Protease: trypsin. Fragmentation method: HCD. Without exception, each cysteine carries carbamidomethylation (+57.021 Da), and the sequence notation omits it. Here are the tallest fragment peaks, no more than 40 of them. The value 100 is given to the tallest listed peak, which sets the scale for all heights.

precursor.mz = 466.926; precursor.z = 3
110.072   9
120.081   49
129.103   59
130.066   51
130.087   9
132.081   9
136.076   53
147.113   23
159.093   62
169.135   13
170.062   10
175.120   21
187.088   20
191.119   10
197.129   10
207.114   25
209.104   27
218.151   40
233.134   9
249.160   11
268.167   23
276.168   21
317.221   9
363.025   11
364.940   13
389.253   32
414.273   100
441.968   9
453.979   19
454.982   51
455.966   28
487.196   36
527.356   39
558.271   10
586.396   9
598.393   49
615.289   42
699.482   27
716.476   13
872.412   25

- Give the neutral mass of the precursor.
  1397.756 Da, the result of (m/z minus 1.00728) times 3.

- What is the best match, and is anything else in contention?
  KQGWDWALPVAK, 99%

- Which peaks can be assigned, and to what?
  129.103 [y1-H2O], 130.087 [y1-NH3], 147.113 [y1], 159.093 [Imm-W], 218.151 [y2], 268.167 [internal PVA], 317.221 [y3], 414.273 [y4], 487.196 [internal QGWD], 527.356 [y5], 598.393 [y6], 615.289 [b5], 872.412 [b7]

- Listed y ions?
  y1, y2, y3, y4, y5 and y6.